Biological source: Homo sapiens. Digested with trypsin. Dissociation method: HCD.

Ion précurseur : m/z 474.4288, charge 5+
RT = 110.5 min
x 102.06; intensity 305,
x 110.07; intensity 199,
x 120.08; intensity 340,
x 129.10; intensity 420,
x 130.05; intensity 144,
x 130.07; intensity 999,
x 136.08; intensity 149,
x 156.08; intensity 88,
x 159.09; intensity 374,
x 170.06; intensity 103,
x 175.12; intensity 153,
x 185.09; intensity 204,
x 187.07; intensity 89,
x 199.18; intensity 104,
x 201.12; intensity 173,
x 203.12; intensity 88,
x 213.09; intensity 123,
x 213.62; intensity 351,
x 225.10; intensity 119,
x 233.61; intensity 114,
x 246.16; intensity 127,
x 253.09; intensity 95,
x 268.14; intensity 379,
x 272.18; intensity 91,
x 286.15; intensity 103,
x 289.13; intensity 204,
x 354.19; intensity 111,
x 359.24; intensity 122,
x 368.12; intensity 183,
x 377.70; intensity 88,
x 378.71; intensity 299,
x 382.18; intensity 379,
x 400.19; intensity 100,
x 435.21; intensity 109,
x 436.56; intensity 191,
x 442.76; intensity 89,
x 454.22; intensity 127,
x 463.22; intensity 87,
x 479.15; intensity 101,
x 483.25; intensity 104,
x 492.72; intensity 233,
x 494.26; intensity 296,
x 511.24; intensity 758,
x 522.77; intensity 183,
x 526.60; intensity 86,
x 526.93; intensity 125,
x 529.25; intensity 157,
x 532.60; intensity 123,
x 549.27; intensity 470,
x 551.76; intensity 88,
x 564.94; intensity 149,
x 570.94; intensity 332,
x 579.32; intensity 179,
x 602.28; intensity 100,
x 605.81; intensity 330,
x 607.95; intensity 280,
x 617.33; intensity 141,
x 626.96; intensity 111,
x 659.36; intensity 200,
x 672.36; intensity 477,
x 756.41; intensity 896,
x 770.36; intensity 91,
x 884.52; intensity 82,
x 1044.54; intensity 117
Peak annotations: 175.12 y1 +R, 246.16 y2 +A, 359.24 y3 +L, 659.36 y5 +WN, 756.41 y6 +P, 378.71 y6²⁺, 884.52 y7 +K, 442.76 y7²⁺, 1044.54 y8 +C(cam), 522.77 y8²⁺, 579.32 y9²⁺ +I, 672.36 y10²⁺ +W, 494.26 y11³⁺ +H, 532.60 y12³⁺ +N(deam), 570.94 y13³⁺ +D, 286.15 b2 +ER, 529.25 b4 +WG, 268.14 b2-H2O, 454.22 b3-H2O, 511.24 b4-H2O, 102.06 a1, 187.07 internal GE, 225.10 internal N(deam)H-CO, 253.09 internal N(deam)H, 289.13 internal C(cam)K, 368.12 internal DN(deam)H, 110.07 H immonium, 159.09 W immonium
Assignment: ERWGEDN(deam)HWIC(cam)KPWNLAR
Estimated probability: 0.90
Close rivals: ERWGEDNHWIC(cam)KPWNLAR via the M+1 peak, 0.05
Either deamidation, or the instrument picked a heavier isotope.
Chemical formula: C106H150N32O29S; Backbone bonds with an ion: 14 of 17; Source protein: Tubulin--tyrosine ligase-like protein 12 (TTLL12, Q14166); Position in protein: 408-425; Taxon: Homo sapiens; Neutral mass: 2367.108 Da